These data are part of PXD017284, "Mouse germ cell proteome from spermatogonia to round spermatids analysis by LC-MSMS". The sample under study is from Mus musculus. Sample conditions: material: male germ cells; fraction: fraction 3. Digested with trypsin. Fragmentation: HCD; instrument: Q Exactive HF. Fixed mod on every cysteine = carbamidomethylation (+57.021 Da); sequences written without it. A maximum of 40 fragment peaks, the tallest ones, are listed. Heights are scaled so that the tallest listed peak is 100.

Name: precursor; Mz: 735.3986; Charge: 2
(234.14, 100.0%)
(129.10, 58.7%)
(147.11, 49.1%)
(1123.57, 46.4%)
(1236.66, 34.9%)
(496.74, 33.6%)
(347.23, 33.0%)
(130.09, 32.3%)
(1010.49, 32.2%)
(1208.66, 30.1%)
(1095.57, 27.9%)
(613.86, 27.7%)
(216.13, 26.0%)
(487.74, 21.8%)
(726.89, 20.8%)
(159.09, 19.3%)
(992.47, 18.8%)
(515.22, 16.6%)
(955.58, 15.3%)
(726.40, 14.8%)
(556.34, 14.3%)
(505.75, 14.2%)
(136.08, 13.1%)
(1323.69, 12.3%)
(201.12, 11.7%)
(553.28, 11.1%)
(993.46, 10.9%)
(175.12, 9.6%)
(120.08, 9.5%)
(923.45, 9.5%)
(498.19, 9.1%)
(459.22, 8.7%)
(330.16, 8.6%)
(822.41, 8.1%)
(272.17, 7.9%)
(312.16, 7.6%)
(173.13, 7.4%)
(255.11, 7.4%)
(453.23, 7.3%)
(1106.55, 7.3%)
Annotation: y1-18 at 129.10, y1-17 at 130.09, y1 at 147.11, internal SL-28 at 173.13, internal SL at 201.12, y2-18 at 216.13, y2 at 234.14, y3 at 347.23, b8-18^2 at 453.23, b9-18^2 at 496.74, b4-17 at 498.19, b9^2 at 505.75, b4 at 515.22, b10-18^2 at 553.28, y10^2 at 556.34, y11^2 at 613.86, precursor-18^2 at 726.40, precursor-17^2 at 726.89, b7 at 822.41, b8 at 923.45, y9 at 955.58, b9-18 at 992.47, b9-17 at 993.46, b9 at 1010.49, a10 at 1095.57, b10-17 at 1106.55, b10 at 1123.57, a11 at 1208.66, b11 at 1236.66, b12 at 1323.69
Best hit: QDDRPPLTSLLSK 99%
Molecular formula: C63H108N18O22; Theoretical neutral mass: 1468.7886 Da; Error: -4.0 ppm; Cleavages seen: 9 of 12; Protein match: Cytoskeleton-associated protein 5 (Ckap5, A2AGT5)